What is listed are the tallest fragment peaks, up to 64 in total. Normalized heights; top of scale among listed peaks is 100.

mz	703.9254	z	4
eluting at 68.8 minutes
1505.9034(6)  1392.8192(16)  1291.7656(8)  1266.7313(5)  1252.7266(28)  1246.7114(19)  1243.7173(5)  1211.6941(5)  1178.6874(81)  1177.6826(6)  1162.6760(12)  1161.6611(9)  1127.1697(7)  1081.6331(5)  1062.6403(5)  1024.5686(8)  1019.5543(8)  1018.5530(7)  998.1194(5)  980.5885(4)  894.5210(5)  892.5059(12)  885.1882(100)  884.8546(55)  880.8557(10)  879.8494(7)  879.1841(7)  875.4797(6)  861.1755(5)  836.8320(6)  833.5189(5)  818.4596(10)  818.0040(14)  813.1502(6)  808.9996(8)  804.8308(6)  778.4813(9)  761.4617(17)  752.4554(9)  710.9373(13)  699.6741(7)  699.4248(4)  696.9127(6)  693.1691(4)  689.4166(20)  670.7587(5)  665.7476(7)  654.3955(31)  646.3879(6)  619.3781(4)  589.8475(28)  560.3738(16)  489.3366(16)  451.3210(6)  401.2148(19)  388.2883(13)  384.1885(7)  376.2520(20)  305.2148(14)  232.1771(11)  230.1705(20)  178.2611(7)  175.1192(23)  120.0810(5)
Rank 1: [TMTpro]-ALAEEGK[TMTpro]ITIPTFK[TMTpro]PER
Chance of being right: 99%
Modifications: a TMTpro tag on the N-terminus, a TMTpro tag on K7 and a TMTpro tag on K14; Elemental formula: C110[13C]21H217N25[15N]6O35; Mass error: +1.6 ppm; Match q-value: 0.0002; Source protein: Titin (Ttn, A2ASS6); Position in protein: 2058-2074; Order not fixed by the main ion series: P15-E16
Annotated peaks: y7 (1178.6874) | b7^2 (654.3955) | y7^2 (589.8475) | y1 (175.1192) | b1 (376.2520) | b4 (689.4166) | y3 (401.2148) | b9^2 (761.4617) | b3 (560.3738) | y9 (1392.8192) | b2 (489.3366) | whole tag (305.2148) | b10^2 (818.0040) | b8^2 (710.9373) | y15^2 (1162.6760) | b5 (818.4596) | b9-18^2 (752.4554) | y7-17 (1161.6611) | int(PTFK[TMTpro]) (778.4813) | y8 (1291.7656) | b10-18^2 (808.9996) | y14^2 (1127.1697) | y3-17 (384.1885) | y12^3 (665.7476) | precursor-17^4 (699.6741) | y8^2 (646.3879) | y9^2 (696.9127) | y16^3 (813.1502) | b6 (875.4797) | b14^3 (804.8308) | y10 (1505.9034) | y6 (1081.6331) | y12^2 (998.1194) | y4 (833.5189) | imm F (120.0810) | y13^2 (1062.6403) | precursor-18^4 (699.4248) | int(EGK[TMTpro]) (619.3781) | y5 (980.5885)

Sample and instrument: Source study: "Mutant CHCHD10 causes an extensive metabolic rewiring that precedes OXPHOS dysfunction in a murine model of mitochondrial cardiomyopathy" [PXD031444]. Sample species: Mus musculus. Sample details: material: heart. The enzyme used for digestion was trypsin. Instrument used: Orbitrap Fusion Lumos. Fragmentation used: HCD.